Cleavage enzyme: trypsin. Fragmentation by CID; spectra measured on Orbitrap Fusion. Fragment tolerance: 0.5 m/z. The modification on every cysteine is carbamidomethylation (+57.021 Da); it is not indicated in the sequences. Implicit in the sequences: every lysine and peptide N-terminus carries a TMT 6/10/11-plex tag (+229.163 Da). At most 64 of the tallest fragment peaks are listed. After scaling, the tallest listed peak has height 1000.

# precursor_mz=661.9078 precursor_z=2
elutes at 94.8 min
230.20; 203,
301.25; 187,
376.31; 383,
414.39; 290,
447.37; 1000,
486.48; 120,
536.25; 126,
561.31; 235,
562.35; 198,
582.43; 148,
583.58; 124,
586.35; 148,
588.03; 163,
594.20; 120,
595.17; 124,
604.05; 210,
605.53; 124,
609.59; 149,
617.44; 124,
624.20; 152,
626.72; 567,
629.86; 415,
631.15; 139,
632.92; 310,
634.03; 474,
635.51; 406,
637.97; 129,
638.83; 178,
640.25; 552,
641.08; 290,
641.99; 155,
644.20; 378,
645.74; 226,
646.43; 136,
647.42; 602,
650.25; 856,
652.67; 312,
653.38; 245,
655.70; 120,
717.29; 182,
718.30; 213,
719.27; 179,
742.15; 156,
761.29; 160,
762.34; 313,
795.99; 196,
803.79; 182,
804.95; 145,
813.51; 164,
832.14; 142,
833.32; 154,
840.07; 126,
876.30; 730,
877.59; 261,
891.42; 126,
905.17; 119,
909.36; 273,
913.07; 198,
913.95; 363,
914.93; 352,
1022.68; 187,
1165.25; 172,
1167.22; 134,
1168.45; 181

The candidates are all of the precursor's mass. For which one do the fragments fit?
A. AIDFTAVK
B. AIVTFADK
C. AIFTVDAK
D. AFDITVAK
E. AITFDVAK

AIFTVDAK, option C. b and y ions with a match: 6 for A, 8 for B, 11 for C, 6 for D and 7 for E.

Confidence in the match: confident, 98%
Peak identities:
301.25: b_1
376.31: y_1
414.39: b_2
447.37: y_2
561.31: b_3
652.67: parent-H2O^2
761.29: b_5
762.34: y_5
876.30: b_6
909.36: y_6
1022.68: y_7